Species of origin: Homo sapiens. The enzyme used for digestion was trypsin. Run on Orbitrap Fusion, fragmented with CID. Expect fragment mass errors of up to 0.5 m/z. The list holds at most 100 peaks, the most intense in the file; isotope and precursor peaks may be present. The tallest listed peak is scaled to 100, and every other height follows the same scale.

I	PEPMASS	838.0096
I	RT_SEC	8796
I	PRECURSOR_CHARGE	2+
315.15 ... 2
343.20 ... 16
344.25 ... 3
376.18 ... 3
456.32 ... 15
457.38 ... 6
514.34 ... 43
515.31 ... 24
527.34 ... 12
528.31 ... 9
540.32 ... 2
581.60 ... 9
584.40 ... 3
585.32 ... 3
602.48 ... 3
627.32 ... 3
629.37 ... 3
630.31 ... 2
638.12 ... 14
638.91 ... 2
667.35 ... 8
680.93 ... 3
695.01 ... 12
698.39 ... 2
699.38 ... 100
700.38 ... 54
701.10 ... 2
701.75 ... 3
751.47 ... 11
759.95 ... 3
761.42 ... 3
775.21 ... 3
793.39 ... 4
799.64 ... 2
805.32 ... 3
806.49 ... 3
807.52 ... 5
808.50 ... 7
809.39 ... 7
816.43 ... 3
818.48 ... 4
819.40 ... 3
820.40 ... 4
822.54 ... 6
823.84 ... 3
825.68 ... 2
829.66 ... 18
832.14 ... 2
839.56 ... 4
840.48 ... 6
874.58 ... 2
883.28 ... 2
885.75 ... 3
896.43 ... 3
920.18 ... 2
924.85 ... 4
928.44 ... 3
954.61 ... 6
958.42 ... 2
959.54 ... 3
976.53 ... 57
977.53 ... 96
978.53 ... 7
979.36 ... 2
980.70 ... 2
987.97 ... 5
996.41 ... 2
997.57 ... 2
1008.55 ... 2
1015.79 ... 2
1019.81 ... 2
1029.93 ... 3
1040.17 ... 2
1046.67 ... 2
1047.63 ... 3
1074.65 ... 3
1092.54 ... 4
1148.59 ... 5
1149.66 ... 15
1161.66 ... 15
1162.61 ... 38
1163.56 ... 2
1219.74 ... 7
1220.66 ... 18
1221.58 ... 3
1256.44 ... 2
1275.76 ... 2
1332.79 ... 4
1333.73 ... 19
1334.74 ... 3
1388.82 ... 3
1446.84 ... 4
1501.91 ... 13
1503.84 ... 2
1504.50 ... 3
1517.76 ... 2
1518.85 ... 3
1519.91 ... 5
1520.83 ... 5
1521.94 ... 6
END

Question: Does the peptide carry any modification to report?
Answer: Yes, list a TMT 6/10/11-plex tag on the N-terminus.

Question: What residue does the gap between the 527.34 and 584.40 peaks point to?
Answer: The observed gap, 57.06, agrees with the residue mass of glycine (G), 57.02.

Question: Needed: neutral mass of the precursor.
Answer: The expression (m/z − 1.00728) × 2 evaluates to 1674.005 Da.

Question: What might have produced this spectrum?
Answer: (+229.16)-LLAGDHPIDLLLR - 99%

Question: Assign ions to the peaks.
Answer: 315.15 -> a1, 343.20 -> b1, 456.32 -> b2, 457.38 -> b2 isotope, 514.34 -> y4, 527.34 -> b3, 581.60 -> b9++, 584.40 -> b4, 629.37 -> y5, 638.12 -> b10++, 699.38 -> b5, 700.38 -> b5 isotope, 808.50 -> a6, 818.48 -> b6-H2O, 822.54 -> y7-NH3, 959.54 -> y8-NH3, 976.53 -> y8, 1046.67 -> b8, 1074.65 -> y9-NH3, 1148.59 -> y10, 1161.66 -> b9, 1219.74 -> y11, 1332.79 -> y12

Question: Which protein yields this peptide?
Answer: SPARC-like protein 1 (SPARCL1, Q14515), residues 567 to 579.